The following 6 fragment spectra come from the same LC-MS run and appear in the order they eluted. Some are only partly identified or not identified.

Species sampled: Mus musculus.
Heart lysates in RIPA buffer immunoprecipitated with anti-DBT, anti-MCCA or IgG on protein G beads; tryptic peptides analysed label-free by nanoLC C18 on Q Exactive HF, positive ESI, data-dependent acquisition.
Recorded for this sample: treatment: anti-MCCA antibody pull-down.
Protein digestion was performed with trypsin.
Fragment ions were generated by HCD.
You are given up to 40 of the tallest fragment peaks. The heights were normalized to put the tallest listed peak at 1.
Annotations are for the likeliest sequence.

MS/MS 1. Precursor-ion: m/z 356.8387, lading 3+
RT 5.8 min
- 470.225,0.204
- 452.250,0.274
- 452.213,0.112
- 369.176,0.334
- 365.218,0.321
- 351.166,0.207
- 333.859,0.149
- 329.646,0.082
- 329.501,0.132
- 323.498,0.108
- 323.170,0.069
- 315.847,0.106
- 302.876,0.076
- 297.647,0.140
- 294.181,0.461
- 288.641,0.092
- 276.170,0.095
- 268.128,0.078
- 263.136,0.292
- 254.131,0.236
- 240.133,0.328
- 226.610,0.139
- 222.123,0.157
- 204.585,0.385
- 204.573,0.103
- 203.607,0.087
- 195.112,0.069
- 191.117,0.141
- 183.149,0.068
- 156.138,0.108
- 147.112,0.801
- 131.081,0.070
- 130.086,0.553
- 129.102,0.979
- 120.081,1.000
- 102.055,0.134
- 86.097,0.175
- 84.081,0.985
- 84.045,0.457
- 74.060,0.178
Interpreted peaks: 74.06 y1^2+, 84.05 a1, 84.08 imm(K-NH3), 102.06 imm(E), 120.08 imm(F), 129.10 y1-H2O, 130.09 y1-NH3, 147.11 y1, 222.12 b2-H2O, 240.13 b2, 276.17 y2-H2O, 294.18 y2, 351.17 p-NH3^3+, 365.22 y3, 369.18 b3, 452.21 b4-CH4SO, 452.25 y4
Candidate: E[Dehydrated]KEM[Oxidation]TSAFK
Posterior probability: 65%
Next best: EKE[Dehydrated]M[Oxidation]TSAFK 25%
The peaks do not settle the modification site.

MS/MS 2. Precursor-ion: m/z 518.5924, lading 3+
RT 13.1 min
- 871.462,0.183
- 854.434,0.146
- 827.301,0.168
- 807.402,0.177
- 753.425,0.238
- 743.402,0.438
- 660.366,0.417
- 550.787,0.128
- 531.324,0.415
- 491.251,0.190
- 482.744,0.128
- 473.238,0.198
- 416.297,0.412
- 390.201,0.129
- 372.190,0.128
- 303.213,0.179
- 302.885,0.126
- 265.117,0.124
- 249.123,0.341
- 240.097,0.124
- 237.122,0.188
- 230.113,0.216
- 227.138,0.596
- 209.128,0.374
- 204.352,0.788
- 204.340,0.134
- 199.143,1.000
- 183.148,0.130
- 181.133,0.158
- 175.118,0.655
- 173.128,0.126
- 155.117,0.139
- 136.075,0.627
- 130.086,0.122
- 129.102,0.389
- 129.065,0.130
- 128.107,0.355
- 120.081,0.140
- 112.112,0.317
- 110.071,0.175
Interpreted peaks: 112.11 a1, 136.08 imm(Y), 175.12 y1, 199.14 a2, 209.13 b2-H2O, 227.14 b2, 230.11 internal TQ, 237.12 internal YT-CO, 265.12 internal YT, 303.21 y2, 372.19 b3-H2O, 390.20 b3, 416.30 y3, 473.24 b4-H2O, 491.25 b4, 531.32 y4, 660.37 y5, 743.40 y6-CH4SO, 807.40 y6, 871.46 y7-CH4SO
Candidate: [Delta:H(2)C(2)]-LSYTQQM[Oxidation]EDLKR
Posterior probability: 90%
Next best: nothing close
Calculated monoisotopic mass: 1552.7555 Da
Order not shown by the fragments: L1-S2

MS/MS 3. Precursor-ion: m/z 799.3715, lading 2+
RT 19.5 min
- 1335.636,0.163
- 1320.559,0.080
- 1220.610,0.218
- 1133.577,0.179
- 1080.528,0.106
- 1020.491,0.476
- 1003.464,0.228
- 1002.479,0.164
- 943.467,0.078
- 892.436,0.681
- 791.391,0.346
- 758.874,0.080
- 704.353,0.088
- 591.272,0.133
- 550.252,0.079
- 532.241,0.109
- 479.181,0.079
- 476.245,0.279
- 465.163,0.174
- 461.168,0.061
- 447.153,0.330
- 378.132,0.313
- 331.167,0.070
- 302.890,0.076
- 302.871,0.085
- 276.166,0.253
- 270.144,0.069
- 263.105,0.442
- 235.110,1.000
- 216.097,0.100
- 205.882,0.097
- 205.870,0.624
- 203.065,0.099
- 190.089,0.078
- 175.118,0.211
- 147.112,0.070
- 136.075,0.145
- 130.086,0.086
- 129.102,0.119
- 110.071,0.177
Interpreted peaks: 175.12 y1, 203.07 internal DS, 235.11 a2, 263.11 b2, 276.17 y2, 378.13 b3, 447.15 b4-H2O, 465.16 b4, 476.25 y4, 591.27 y5, 704.35 y6, 791.39 y7, 892.44 y8, 1002.48 y9-H2O, 1003.46 y9-NH3, 1020.49 y9, 1133.58 y10, 1220.61 y11, 1335.64 y12
Candidate: M[Dioxidation]VDSLQTSLDAETR
Posterior probability: 85%
Next best: nothing close
Molecular formula: C63H108N18O28S
Calculated monoisotopic mass: 1596.7301 Da
Order not shown by the fragments: M1-V2, A11-E12

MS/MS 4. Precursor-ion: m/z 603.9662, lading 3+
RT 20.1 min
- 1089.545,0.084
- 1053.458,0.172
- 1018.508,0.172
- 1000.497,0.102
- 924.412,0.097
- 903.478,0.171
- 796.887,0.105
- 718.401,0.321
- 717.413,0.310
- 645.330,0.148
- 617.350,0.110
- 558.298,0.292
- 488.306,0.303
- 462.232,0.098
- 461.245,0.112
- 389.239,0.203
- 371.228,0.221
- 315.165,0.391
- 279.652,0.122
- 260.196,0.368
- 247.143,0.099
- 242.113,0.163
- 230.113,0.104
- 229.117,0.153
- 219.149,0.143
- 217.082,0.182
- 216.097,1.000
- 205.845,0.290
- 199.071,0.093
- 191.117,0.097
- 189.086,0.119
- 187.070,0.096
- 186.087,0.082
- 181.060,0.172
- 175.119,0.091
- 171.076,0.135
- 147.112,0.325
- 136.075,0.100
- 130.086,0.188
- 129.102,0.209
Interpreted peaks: 129.10 y1-H2O, 130.09 y1-NH3, 147.11 y1, 171.08 internal ST-H2O, 186.09 internal GQ, 187.07 internal AD, 189.09 internal ST, 199.07 b2-NH3, 216.10 b2, 219.15 internal VF-CO, 229.12 internal Q[Deamidated]V, 230.11 internal QT, 247.14 internal VF, 260.20 y2, 315.17 b3, 371.23 y3-H2O, 389.24 y3, 462.23 b4, 488.31 y4, 617.35 y5, 718.40 y6, 903.48 y8, 1000.50 y9-H2O, 1018.51 y9, 1089.55 y10
Candidate: SQVFSTAADGQTQ[Deamidated]VEIK
Posterior probability: 85%
Next best: SQVFSTAADGQ[Deamidated]TQVEIK 10%
The peaks do not settle the modification site.
Molecular formula: C77H124N20O30
Calculated monoisotopic mass: 1808.8792 Da
Order not shown by the fragments: S1-Q2, S5-A7, G10-Q11

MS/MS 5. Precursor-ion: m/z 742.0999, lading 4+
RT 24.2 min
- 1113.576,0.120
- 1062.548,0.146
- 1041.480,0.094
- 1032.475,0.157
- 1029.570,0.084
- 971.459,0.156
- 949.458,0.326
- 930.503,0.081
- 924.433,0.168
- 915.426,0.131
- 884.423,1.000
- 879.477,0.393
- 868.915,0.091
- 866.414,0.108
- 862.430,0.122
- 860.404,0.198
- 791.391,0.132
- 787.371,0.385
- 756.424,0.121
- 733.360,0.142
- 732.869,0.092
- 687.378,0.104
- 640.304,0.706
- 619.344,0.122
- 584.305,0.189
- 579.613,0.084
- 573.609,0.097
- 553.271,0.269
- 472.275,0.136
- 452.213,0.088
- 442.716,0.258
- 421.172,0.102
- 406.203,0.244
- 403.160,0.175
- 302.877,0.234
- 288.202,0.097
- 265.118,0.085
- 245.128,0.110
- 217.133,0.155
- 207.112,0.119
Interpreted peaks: 217.13 internal PF-CO, 245.13 internal PF, 406.20 y4, 442.72 y8^2+, 553.27 y5, 640.30 y6, 787.37 y7, 860.40 b14^2+, 866.41 y8-H2O, 884.42 y8, 915.43 b15-H2O^2+, 924.43 b15^2+, 971.46 y9, 1032.48 b17-H2O^2+, 1041.48 b17^2+
Candidate: EK[Carbamidomethyl]EM[Oxidation]TSAFKLHTQDQFSPFSFSSGR
Posterior probability: 15%
Next best: EKEM[Oxidation]TSAFK[Carbamidomethyl]LHTQDQFSPFSFSSGR 15%; EKEM[Oxidation]TSAFKLH[Carbamidomethyl]TQDQFSPFSFSSGR 5%
The peaks do not settle the modification site.

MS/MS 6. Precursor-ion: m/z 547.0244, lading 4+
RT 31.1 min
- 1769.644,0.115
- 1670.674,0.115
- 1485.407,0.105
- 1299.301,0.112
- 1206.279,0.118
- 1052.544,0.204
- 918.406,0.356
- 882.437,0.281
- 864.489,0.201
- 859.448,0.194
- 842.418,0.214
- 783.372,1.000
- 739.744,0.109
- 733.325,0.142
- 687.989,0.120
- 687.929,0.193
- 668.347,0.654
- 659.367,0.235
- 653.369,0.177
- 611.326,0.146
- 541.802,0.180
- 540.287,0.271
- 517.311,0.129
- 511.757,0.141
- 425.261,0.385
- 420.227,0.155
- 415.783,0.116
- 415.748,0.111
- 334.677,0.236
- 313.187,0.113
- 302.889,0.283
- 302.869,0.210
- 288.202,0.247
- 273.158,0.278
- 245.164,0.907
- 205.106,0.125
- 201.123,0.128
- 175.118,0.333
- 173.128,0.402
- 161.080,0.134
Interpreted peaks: 175.12 y1, 245.16 a2, 273.16 b2, 288.20 y2, 334.68 y6^2+, 420.23 b3, 425.26 y3, 611.33 y5, 668.35 y6, 783.37 y7, 842.42 b7, 882.44 y8, 1052.54 y10
Candidate: [Delta:H(2)C(2)]-VFFVHEGYQGLVDGGEHIR
Posterior probability: 85%
Next best: nothing close
Calculated monoisotopic mass: 2184.0752 Da
Order not shown by the fragments: V1-F2, V4-G7, Y8-Q9, G10-L11, G15-E16